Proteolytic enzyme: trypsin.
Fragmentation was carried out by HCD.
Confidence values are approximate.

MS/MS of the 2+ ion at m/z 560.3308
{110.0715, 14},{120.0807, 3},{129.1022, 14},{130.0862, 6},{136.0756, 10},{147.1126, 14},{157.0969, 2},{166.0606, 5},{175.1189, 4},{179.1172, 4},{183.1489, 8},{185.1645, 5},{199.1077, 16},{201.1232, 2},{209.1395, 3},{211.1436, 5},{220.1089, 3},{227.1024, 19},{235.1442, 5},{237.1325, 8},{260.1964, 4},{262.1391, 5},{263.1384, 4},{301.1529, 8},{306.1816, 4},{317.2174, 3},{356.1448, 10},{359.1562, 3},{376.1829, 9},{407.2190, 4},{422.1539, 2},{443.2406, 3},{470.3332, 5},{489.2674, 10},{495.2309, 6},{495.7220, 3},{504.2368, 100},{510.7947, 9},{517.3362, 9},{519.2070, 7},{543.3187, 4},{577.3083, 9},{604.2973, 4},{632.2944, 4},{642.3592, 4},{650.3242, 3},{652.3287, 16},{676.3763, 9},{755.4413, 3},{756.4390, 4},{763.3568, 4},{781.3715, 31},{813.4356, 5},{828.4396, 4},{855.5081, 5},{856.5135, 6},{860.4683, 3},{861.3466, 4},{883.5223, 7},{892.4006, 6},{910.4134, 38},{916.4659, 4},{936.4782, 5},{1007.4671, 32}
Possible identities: {"VHGDQLPLIK": "highly likely, 90%"}
Modifications: none
Molecular formula: C51H86N14O14
Peak labels:
{110.0715, 14} = imm(H),{120.0807, 3} = n/a,{129.1022, 14} = y(1)-18,{130.0862, 6} = y(1)-17,{136.0756, 10} = n/a,{147.1126, 14} = y(1),{157.0969, 2} = n/a,{166.0606, 5} = n/a,{175.1189, 4} = n/a,{179.1172, 4} = n/a,{183.1489, 8} = n/a,{185.1645, 5} = n/a,{199.1077, 16} = n/a,{201.1232, 2} = n/a,{209.1395, 3} = a(2),{211.1436, 5} = n/a,{220.1089, 3} = n/a,{227.1024, 19} = n/a,{235.1442, 5} = n/a,{237.1325, 8} = b(2),{260.1964, 4} = y(2),{262.1391, 5} = n/a,{263.1384, 4} = n/a,{301.1529, 8} = n/a,{306.1816, 4} = n/a,{317.2174, 3} = n/a,{356.1448, 10} = n/a,{359.1562, 3} = n/a,{376.1829, 9} = n/a,{407.2190, 4} = n/a,{422.1539, 2} = n/a,{443.2406, 3} = n/a,{470.3332, 5} = y(4),{489.2674, 10} = n/a,{495.2309, 6} = n/a,{495.7220, 3} = n/a,{504.2368, 100} = n/a,{510.7947, 9} = y(9)^2,{517.3362, 9} = n/a,{519.2070, 7} = n/a,{543.3187, 4} = n/a,{577.3083, 9} = n/a,{604.2973, 4} = n/a,{632.2944, 4} = n/a,{642.3592, 4} = n/a,{650.3242, 3} = b(6),{652.3287, 16} = n/a,{676.3763, 9} = n/a,{755.4413, 3} = n/a,{756.4390, 4} = n/a,{763.3568, 4} = n/a,{781.3715, 31} = n/a,{813.4356, 5} = n/a,{828.4396, 4} = n/a,{855.5081, 5} = n/a,{856.5135, 6} = n/a,{860.4683, 3} = b(8),{861.3466, 4} = n/a,{883.5223, 7} = y(8),{892.4006, 6} = n/a,{910.4134, 38} = n/a,{916.4659, 4} = n/a,{936.4782, 5} = n/a,{1007.4671, 32} = n/a
Further peaks fit a co-eluting peptide: IPEEYLNDK, 2+, precursor 560.78. Ions: 211.1436 b(2); 262.1391 y(2); 376.1829 y(3); 489.2674 y(4); 632.2944 b(5); 652.3287 y(5); 781.3715 y(6); 910.4134 y(7); 1007.4671 y(8)